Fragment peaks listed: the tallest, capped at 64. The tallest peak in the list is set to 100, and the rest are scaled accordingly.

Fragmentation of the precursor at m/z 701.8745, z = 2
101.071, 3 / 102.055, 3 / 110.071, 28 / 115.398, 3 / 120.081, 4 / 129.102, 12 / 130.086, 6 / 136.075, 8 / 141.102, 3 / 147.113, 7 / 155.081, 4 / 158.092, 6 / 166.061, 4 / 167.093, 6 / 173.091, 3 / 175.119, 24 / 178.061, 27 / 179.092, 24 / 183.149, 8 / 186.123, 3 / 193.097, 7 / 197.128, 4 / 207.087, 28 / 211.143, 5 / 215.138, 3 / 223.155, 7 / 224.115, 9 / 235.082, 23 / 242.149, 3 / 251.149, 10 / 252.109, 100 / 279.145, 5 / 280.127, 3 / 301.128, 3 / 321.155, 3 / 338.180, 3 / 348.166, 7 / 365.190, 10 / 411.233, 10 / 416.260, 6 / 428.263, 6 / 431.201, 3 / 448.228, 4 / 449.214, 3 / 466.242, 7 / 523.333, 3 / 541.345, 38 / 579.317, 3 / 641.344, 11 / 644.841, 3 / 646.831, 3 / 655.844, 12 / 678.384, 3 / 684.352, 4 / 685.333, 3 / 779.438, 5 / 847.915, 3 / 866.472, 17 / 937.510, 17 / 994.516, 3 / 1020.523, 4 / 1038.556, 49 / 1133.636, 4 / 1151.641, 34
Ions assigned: y(1)+ +R at 175.12, y(2)+ +Y at 338.18, y(4)+ +IQ at 579.32, y(5)+ +V at 678.38, y(6)+ +T at 779.44, y(7)+ +S at 866.47, y(9)+ +TA at 1038.56, y(10)+ +L at 1151.64, b(2)+ +(+57.02)-GH at 252.11, b(3)+ +L at 365.19, b(4)+ +T at 466.24, b(9)+ at 937.51, y(1)-NH3+ at 158.09, y(2)-NH3+ at 321.16, y(3)-NH3+ at 449.21, y(10)-H2O+ at 1133.64, b(4)-H2O+ at 448.23, a(2)+ at 224.12, internal TA-H2O at 155.08, internal TA at 173.09, internal LT-H2O at 197.13, internal LT at 215.14, internal HL-CO at 223.16, internal IQ at 242.15, internal HL at 251.15, Imm-Q at 101.07, Imm-H at 110.07, Imm-Y at 136.08
Best match: (+57.02)-GHLTASTVIQYR, probability 45% or GH(+57.02)LTASTVIQYR, probability 25% or another sequence or form, probability 30%
Neutral mass: 1401.734 Da

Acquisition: Origin (species): Escherichia coli. Digestion was done with trypsin. Instrument: Q Exactive, HCD.